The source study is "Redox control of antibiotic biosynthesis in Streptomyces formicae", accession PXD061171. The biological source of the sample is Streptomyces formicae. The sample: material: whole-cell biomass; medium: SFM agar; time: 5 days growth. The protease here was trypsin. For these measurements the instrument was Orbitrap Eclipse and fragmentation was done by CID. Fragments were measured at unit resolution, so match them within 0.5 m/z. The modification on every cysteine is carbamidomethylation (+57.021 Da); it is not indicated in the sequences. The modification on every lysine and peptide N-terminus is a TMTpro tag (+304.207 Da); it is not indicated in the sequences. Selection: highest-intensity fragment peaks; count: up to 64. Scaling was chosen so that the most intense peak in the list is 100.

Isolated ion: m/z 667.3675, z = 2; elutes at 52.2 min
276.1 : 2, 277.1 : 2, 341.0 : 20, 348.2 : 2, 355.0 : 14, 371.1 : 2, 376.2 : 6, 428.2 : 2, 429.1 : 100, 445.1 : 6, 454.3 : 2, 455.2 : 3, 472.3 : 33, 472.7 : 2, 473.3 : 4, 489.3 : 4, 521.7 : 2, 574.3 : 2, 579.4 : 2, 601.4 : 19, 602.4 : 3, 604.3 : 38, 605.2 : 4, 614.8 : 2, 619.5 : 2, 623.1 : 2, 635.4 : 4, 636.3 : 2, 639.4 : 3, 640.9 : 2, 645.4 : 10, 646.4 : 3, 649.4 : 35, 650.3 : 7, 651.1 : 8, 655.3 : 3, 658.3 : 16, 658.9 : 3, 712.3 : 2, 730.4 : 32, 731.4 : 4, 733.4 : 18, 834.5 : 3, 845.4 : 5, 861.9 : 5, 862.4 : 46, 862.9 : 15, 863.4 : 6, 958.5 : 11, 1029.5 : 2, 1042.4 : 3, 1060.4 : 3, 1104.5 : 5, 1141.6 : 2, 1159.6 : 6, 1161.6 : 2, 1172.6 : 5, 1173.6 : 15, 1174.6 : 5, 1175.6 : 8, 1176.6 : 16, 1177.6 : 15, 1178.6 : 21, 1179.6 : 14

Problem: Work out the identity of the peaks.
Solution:
472.3: y(4)
601.4: y(5)
730.4: y(6)
845.4: y(7)
958.5: y(8)
376.2: b(1)
489.3: b(2)
604.3: b(3)
733.4: b(4)
862.4: b(5)
1060.4: b(7)
1159.6: b(8)
454.3: y(4)-H2O
455.2: y(4)-NH3
712.3: y(6)-H2O
1042.4: b(7)-H2O
1141.6: b(8)-H2O
348.2: a(1)
834.5: a(5)
658.3: precursor-H2O²⁺
602.4: y(5) iso1
605.2: b(3) iso1
731.4: y(6) iso1

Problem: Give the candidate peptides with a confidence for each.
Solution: ALDEEPTVR, probability 0.99

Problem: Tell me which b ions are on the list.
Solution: b1, b2, b3, b4, b5, b7 and b8.

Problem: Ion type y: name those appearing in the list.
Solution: y4, y5, y6, y7 and y8.